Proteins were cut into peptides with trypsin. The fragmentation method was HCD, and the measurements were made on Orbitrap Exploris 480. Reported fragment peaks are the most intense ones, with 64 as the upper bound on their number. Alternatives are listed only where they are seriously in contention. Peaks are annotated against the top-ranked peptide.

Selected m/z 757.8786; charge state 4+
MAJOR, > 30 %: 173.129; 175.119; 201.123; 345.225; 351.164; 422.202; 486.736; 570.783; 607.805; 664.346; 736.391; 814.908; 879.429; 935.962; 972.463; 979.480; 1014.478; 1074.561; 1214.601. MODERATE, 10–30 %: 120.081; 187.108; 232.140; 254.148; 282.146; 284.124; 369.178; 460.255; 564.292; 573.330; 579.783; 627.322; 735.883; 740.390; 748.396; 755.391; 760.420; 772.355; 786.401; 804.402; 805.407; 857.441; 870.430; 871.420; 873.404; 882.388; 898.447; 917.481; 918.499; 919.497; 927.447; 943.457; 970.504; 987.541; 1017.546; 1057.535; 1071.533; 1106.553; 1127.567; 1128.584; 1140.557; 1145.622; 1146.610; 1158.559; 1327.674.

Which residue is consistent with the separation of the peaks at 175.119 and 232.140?
That is a gap of 57.021, so it matches glycine (G) (residue mass 57.021).

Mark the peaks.
* 175.119 = y1 +R
* 232.140 = y2 +G
* 345.225 = y3 +I
* 755.391 = y6 +HC[Carbamidomethyl]I
* 870.430 = y7 +D
* 927.447 = y8 +G
* 1014.478 = y9 +S
* 1127.567 = y10 +L
* 564.292 = y10(2+)
* 1214.601 = y11 +S
* 607.805 = y11(2+)
* 1327.674 = y12 +I
* 664.346 = y12(2+)
* 814.908 = y15(2+) +DSV
* 879.429 = y16(2+) +E
* 935.962 = y17(2+) +I
* 979.480 = y18(2+) +S
* 943.457 = y27(3+)
* 201.123 = b2 +VT
* 786.401 = b8
* 857.441 = b9 +A
* 972.463 = b10 +D
* 486.736 = b10(2+)
* 1071.533 = b11 +V
* 1158.559 = b12 +S
* 579.783 = b12(2+)
* 804.402 = b24(3+)
* 748.396 = y14-H2O(2+)
* 254.148 = b3-H2O
* 369.178 = b4-H2O
* 1140.557 = b12-H2O
* 570.783 = b12-H2O(2+)
* 627.322 = b13-H2O(2+)
* 173.129 = a2
* 187.108 = internal VS

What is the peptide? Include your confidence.
VTADKDGVADVSIEDSVISLSGDHC[Carbamidomethyl]IIGR (99%)

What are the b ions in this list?
b2, b8, b9, b10, b11, b12 and b24.

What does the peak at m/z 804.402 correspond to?
The signal at m/z 804.402 corresponds to b24(3+), namely the first 24 residues (VTADKDGVADVSIEDSVISLSGDH), charge 3+.

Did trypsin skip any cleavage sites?
Yes, 1; the enzyme did not cut after K5.